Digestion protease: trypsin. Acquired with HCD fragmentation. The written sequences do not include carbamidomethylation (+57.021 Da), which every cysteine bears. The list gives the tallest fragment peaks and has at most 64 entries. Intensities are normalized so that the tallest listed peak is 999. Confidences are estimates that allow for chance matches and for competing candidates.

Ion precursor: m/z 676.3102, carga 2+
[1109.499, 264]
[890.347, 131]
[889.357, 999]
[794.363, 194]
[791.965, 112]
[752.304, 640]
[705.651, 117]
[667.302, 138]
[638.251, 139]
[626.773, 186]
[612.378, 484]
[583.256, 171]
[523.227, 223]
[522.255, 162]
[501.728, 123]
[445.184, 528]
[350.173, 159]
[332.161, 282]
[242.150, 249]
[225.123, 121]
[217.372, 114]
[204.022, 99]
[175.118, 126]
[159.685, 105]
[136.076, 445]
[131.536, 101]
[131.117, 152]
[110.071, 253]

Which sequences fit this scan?
VSYIHNDSCTR
Match confidence: 0.99
Runners-up: none

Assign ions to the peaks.
immonium H = 110.07 | immonium Y = 136.08 | y1 = 175.12 | b3-H2O = 332.16 | b3 = 350.17 | y7 2+ = 445.18 | y8 2+ = 501.73 | y4 = 523.23 | y9 2+ = 583.26 | y10 2+ = 626.77 | y5 = 638.25 | p-H2O 2+ = 667.30 | y6 = 752.30 | y7 = 889.36

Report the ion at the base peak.
That's y7 at m/z 889.357, in other words the last 7 residues (HNDSCTR), charge 1+.

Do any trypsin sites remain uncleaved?
Zero.

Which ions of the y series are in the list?
y1, y4, y5, y6, y7, y8, y9 and y10.

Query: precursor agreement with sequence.
The calculated m/z equals 676.3066; accordingly, the error equals +5.3 ppm.